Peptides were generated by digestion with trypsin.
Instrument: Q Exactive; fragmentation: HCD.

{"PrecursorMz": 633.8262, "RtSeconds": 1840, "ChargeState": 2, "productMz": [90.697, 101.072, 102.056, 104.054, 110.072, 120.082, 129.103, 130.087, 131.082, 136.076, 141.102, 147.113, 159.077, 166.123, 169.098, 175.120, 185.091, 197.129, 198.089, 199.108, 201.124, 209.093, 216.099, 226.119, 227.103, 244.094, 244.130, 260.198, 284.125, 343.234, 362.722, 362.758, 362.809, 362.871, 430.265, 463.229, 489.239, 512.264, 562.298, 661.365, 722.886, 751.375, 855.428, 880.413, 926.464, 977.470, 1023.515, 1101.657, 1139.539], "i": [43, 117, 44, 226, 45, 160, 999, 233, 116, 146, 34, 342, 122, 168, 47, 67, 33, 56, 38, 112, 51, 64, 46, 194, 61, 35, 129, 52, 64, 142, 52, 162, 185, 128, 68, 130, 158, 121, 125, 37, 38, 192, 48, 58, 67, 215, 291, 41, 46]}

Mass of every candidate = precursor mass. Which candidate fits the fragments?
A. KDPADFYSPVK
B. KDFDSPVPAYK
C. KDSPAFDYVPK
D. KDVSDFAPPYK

Selected: A, KDPADFYSPVK. Ion matches (b and y): 8 for A, 4 for B, 5 for C and 4 for D.

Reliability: 99%
Ion assignments: 147.113 y1 | 343.234 y3 | 430.265 y4 | 855.428 y7 | 926.464 y8 | 1023.515 y9 | 512.264 y9²⁺ | 244.130 b2 | 129.103 y1-H2O | 130.087 y1-NH3 | 226.119 b2-H2O | 227.103 b2-NH3 | 284.125 int DPA | 120.082 imm. F | 136.076 imm. Y